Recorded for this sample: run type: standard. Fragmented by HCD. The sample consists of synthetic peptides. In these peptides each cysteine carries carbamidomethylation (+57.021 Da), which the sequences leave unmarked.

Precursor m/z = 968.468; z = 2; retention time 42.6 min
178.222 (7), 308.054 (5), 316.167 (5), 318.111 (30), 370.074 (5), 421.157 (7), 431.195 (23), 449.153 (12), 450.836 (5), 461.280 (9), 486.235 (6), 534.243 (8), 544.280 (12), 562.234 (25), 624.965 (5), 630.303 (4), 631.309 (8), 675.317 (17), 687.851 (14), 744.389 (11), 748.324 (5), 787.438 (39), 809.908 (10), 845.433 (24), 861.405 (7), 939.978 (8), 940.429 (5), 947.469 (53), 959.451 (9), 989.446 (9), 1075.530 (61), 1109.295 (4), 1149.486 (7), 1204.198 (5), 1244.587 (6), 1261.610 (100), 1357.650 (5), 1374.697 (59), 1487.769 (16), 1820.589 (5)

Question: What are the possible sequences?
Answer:
  MDAMLLWQCPTQGTRK, probability 99%

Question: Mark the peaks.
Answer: 1261.610: y10; 1075.530: y9; 1374.697: y11; 947.469: y8; 787.438: y7; 318.111: b3; 562.234: b5; 845.433: y14(2+); 431.195: int(DAML); 675.317: b6; 1487.769: y12; 687.851: y11(2+); 449.153: b4; 744.389: y12(2+); 809.908: y13(2+); 959.451: precursor-H2O(2+); 461.280: y4; 989.446: b8; 631.309: y10(2+); 534.243: a5; 1149.486: b9; 861.405: b7; 421.157: a4; 1244.587: y10-NH3; 1357.650: y11-NH3; 316.167: int(AML)